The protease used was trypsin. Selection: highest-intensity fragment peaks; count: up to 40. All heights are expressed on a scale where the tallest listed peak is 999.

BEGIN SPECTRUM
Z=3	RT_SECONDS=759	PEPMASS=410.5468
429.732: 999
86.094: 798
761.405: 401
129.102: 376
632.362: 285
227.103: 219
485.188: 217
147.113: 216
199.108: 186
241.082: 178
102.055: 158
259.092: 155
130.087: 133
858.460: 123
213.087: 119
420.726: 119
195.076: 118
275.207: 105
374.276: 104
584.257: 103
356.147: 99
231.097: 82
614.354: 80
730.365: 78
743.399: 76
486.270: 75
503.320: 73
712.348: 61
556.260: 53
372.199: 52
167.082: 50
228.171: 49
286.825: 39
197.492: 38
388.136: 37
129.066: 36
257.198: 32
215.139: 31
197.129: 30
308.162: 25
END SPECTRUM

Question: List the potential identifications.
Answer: EELPEEEVKK
Assignment confidence: 0.99
Alternatives: -

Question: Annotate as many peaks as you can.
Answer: y1 147.113 | y2 275.207 | y3 374.276 | y4 503.320 | y5 632.362 | y6 761.405 | y7 858.460 | y7++ 429.732 | y7+++ 286.825 | y8++ 486.270 | b2 259.092 | y1-H2O 129.102 | y1-NH3 130.087 | y2-H2O 257.198 | y5-H2O 614.354 | y6-H2O 743.399 | y6-H2O++ 372.199 | y7-H2O++ 420.726 | b2-H2O 241.082 | a1 102.055 | a2 231.097 | int(PE-CO) 199.108 | int(PE) 227.103 | int(VK) 228.171 | int(PEE) 356.147 | int(EEE) 388.136 | int(PEEE) 485.188 | int(PEEEV) 584.257 | int(PEEEVK) 712.348 | imm L/I 86.094